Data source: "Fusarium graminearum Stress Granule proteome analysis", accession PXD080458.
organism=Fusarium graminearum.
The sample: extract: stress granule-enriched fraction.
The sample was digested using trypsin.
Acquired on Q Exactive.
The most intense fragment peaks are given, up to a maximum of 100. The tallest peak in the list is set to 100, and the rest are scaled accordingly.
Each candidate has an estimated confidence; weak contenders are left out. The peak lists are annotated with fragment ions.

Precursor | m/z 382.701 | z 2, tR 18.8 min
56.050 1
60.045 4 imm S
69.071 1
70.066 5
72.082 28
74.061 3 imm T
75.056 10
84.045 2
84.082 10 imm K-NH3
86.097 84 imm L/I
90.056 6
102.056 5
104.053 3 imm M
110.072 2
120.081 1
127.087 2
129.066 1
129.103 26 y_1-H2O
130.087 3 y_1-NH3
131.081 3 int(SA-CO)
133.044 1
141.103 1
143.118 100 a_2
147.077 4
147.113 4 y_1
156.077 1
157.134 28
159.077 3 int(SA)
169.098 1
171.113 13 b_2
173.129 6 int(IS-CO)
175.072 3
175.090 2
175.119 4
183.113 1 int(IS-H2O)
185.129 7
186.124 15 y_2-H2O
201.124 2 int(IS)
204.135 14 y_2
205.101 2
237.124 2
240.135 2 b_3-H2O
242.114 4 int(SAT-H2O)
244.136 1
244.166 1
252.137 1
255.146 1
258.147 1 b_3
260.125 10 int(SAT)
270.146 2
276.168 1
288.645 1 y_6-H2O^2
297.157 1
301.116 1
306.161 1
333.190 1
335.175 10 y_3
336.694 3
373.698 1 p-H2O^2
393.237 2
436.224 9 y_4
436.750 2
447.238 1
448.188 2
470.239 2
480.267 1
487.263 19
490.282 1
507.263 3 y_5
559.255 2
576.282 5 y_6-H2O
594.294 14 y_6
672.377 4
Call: GISATMGK
Confidence in the match: 99%
Mods: none | Cleavages seen: 6 of 7 | From protein: t-SNARE coiled-coil homology domain-containing protein (FUG_LOCUS251640, A0A2H3GW68) | Protein's organism: Gibberella zeae